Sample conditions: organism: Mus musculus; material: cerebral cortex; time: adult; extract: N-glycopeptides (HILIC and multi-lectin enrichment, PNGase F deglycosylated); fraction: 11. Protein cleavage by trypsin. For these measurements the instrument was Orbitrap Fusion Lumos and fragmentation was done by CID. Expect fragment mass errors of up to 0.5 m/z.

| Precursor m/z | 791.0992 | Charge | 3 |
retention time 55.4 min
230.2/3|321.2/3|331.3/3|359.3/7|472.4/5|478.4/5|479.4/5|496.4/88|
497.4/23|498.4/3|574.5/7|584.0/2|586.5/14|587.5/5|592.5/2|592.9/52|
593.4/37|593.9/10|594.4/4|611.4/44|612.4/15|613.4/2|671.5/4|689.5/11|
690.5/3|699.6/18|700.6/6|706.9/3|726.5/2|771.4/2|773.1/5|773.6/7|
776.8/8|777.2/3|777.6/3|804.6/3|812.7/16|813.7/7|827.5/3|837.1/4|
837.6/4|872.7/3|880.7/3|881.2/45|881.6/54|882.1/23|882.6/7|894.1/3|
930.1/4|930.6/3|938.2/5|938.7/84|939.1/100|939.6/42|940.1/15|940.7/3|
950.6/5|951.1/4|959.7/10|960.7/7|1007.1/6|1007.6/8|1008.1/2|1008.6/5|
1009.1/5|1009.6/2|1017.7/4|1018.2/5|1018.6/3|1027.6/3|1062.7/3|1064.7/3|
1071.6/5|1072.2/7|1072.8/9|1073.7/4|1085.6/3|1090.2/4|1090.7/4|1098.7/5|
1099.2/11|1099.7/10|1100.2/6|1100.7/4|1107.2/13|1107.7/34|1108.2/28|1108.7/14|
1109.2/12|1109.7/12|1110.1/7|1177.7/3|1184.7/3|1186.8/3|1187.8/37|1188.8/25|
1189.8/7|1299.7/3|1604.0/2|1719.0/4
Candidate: [TMT6plex]-ELNILFLN[Deamidated]K[TMT6plex]TDN[Deamidated]GTYR - firm, 99%
PTMs: a TMT 6/10/11-plex tag on the N-terminus, deamidation on N8, a TMT 6/10/11-plex tag on K9 and deamidation on N12 | Chemical formula: C101[13C]8H173N23[15N]2O33 | Intensity explained: 49% | Bond coverage: 14 of 15 | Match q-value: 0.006 | Residues the ladder does not order: G13-T14
Annotation:
y2-NH3 321.2
a1 331.3
b1 359.3
b2 472.4
y4-H2O 478.4
y4 496.4
y4 13C 497.4
b3 586.5
b3 13C 587.5
y8^2 592.9
y5 611.4
y5 13C 612.4
b4 699.6
b4 13C 700.6
y10^2 706.9
y6 726.5
b9^2 773.1
b5 812.7
b5 13C 813.7
y7 827.5
y12^2 837.1
b11^2 881.2
b12^2 938.7
y14^2 950.6
b6 959.7
b6 13C 960.7
y15^2 1007.1
b14^2 1017.7
b7 1072.8
b7 13C 1073.7
b15^2 1099.2
y8 1184.7
b8 1187.8
b8 13C 1188.8
y9 1299.7